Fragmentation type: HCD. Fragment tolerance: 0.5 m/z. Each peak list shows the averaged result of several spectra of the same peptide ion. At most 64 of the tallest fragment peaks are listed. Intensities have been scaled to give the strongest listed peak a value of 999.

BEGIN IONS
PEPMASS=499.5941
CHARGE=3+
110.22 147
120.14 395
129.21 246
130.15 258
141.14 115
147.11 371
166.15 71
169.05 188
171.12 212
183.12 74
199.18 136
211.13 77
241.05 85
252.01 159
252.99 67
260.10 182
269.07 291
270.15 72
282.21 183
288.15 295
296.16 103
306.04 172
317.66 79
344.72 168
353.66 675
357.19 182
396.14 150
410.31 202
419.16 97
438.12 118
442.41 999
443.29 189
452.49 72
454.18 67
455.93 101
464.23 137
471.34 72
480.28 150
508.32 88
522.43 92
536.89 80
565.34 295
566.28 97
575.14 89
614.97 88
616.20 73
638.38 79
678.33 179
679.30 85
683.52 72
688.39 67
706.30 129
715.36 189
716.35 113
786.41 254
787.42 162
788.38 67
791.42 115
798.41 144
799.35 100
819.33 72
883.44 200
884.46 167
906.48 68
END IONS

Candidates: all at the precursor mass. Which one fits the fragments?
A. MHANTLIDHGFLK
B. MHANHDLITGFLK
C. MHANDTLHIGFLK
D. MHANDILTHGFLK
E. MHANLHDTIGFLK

Candidate B. How many b and y ions does each candidate match? 11 for A, 19 for B, 9 for C, 9 for D and 12 for E.

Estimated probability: 0.99
Peak annotations: imm. F = 120.14 | y1 = 147.11 | a2 = 241.05 | y2 = 260.10 | b2 = 269.07 | b5 2+ = 296.16 | b6-H2O 2+ = 344.72 | b6 2+ = 353.66 | y7 2+ = 396.14 | b7 2+ or y11 3+ = 410.31 | b4 = 454.18 | y4 = 464.23 | b9-H2O 2+ = 508.32 | y9 2+ = 522.43 | b10-H2O 2+ = 536.89 | y5 = 565.34 | y5 iso1 = 566.28 | y11 2+ = 614.97 | y6 = 678.33 | y6 iso1 = 679.30 | y12 2+ = 683.52 | b6 = 706.30 | y7 = 791.42 | b7 = 819.33 | y8 = 906.48